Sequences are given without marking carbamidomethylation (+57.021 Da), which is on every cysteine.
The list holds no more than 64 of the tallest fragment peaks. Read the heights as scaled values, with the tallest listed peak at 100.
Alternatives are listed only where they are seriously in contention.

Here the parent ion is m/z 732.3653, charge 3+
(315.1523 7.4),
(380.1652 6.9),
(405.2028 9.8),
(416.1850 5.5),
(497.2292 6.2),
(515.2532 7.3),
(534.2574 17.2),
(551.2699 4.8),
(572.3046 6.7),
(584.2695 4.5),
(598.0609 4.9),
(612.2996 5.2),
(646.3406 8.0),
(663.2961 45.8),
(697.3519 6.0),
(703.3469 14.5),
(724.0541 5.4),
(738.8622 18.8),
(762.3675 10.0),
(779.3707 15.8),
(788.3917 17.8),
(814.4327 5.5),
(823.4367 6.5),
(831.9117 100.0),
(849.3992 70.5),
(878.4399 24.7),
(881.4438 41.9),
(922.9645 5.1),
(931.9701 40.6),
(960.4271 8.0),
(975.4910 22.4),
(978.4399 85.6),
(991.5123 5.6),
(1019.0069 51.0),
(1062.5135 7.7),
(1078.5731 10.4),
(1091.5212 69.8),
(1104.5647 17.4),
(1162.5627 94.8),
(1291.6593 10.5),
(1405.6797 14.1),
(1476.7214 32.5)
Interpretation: ASSSTVSVADKAIESVEETER [very strong]
Elemental formula: C89H151N25O39
Theoretical neutral mass: 2194.0601 Da
Error: +6.4 ppm
Explained intensity: 85%
Neutral mass: 2194.074 Da
Specificity: one end was not made by the enzyme
Order not fixed by the main ion series: D10-K11, T19-R21
Matched peaks:
405.2028	y3
416.1850	b5-H2O
515.2532	b6-H2O
534.2574	y4
663.2961	y5
703.3469	y12++
738.8622	y13++
762.3675	y6
788.3917	y14++
831.9117	y15++
849.3992	y7
881.4438	y16++
922.9645	y17-H2O++
931.9701	y17++
960.4271	y8-H2O
975.4910	y18++
978.4399	y8
1019.0069	y19++
1062.5135	y20++
1091.5212	y9
1104.5647	b12
1162.5627	y10
1405.6797	y12
1476.7214	y13

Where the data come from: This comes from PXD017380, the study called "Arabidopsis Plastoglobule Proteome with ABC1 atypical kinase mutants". The sample was prepared from Arabidopsis thaliana. Experimental condition: strain: Col-0; time: 2.5 weeks growth; medium: soil, 16 hour photoperiod. The digesting enzyme was trypsin. The mass spectrometer used for acquisition was Q Exactive.